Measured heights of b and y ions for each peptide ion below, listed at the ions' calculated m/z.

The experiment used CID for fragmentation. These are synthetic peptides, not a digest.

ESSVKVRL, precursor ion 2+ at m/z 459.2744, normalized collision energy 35
217.082   240 "b2"
258.187   60 "y4++"
288.203   110 "y2"
304.114   100 "b3"
307.721   20 "y5++"
351.237   999 "y6++"
387.271   320 "y3"
393.727   290 "b7++"
403.182   939 "b4"
515.366   589 "y4"
614.435   220 "y5"
630.346   40 "b6"
701.467   470 "y6"

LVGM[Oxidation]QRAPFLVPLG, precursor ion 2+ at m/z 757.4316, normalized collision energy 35
286.176   330 "y3"
385.245   60 "y4"
508.771   40 "b9++"
565.313   140 "b10++"
614.847   350 "b11++"
651.355   10 "y12++"
663.374   120 "b12++"
700.890   20 "y13++"
701.376   40 "b6"
719.916   250 "b13++"
742.450   40 "y7"
772.413   50 "b7"
813.487   10 "y8"
1016.535   50 "b9"
1129.619   120 "b10"
1228.687   999 "b11"

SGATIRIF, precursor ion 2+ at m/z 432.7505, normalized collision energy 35
145.061   190 "b2"
166.086   260 "y1"
216.098   360 "b3"
279.170   190 "y2"
293.669   30 "b6++"
317.146   440 "b4"
325.205   30 "y5++"
350.211   130 "b7++"
360.724   250 "y6++"
389.235   40 "y7++"
548.355   999 "y4"
586.331   260 "b6"
649.403   969 "y5"
699.415   579 "b7"
720.440   280 "y6"
777.462   40 "y7"

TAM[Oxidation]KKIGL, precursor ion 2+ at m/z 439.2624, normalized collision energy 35
132.102   20 "y1"
173.092   140 "b2"
189.123   110 "y2"
302.207   60 "y3"
320.127   20 "b3"
345.204   120 "b6++"
353.220   999 "y6++"
373.715   100 "b7++"
388.739   350 "y7++"
430.302   599 "y4"
448.222   20 "b4"
558.397   240 "y5"
576.317   70 "b5"
689.401   140 "b6"
705.433   210 "y6"
746.423   20 "b7"
776.470   10 "y7"

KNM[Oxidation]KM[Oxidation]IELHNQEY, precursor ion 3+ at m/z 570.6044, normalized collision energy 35
182.081   60 "y1"
311.124   20 "y2"
390.181   30 "b3"
454.222   40 "b7++"
510.764   999 "b8++"
518.276   40 "b4"
523.251   10 "y8++"
553.225   130 "y4"
579.294   60 "b9++"
636.315   110 "b10++"
660.816   20 "y10++"
690.284   20 "y5"
700.345   340 "b11++"
734.334   20 "y11++"
764.866   400 "b12++"
791.355   120 "y12++"
803.368   30 "y6"
932.411   10 "y7"

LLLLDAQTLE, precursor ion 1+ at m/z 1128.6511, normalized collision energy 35
340.259   20 "b3"
453.344   20 "b4"
490.251   20 "y4"
561.288   30 "y5"
568.370   80 "b5"
639.408   110 "b6"
767.466   270 "b7"
789.399   50 "y7"
868.514   909 "b8"
902.483   60 "y8"
981.598   999 "b9"
1015.567   30 "y9"

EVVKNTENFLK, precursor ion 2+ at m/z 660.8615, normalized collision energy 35
229.118   143 "b2"
260.197   71 "y2"
328.187   71 "b3"
407.265   71 "y3"
497.272   392 "y8++"
521.308   250 "y4"
546.806   749 "y9++"
570.325   71 "b5"
596.340   214 "y10++"
650.351   71 "y5"
751.398   285 "y6"
800.415   107 "b7"
865.441   999 "y7"
914.458   71 "b8"
993.536   428 "y8"
1061.526   71 "b9"
1092.605   143 "y9"
1174.610   107 "b10"

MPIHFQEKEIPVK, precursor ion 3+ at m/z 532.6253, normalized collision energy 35
229.101   20 "b2"
342.185   50 "b3"
343.234   60 "y3"
357.231   10 "y6++"
442.210   10 "b7++"
456.318   120 "y4"
479.243   30 "b4"
485.782   20 "y8++"
506.258   40 "b8++"
559.316   90 "y9++"
570.779   30 "b9++"
585.361   30 "y5"
626.312   10 "b5"
627.846   280 "y10++"
675.847   30 "b11++"
684.388   270 "y11++"
713.456   20 "y6"
725.382   100 "b12++"
732.914   999 "y12++"
754.370   10 "b6"
883.413   20 "b7"

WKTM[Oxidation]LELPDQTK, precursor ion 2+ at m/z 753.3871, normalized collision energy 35
248.160   29 "y2"
315.182   257 "b2"
376.219   114 "y3"
416.229   86 "b3"
491.246   29 "y4"
508.268   143 "b8++"
545.776   29 "y9++"
563.265   86 "b4"
588.299   999 "y5"
596.300   143 "y10++"
629.810   57 "b10++"
660.347   200 "y11++"
676.349   86 "b5"
680.334   400 "b11++"
701.383   485 "y6"
805.391   200 "b6"
830.425   285 "y7"
918.475   542 "b7"
943.509   200 "y8"
1015.528   86 "b8"
1090.545   228 "y9"
1130.555   228 "b9"
1191.593   970 "y10"
1258.614   114 "b10"
1359.661   86 "b11"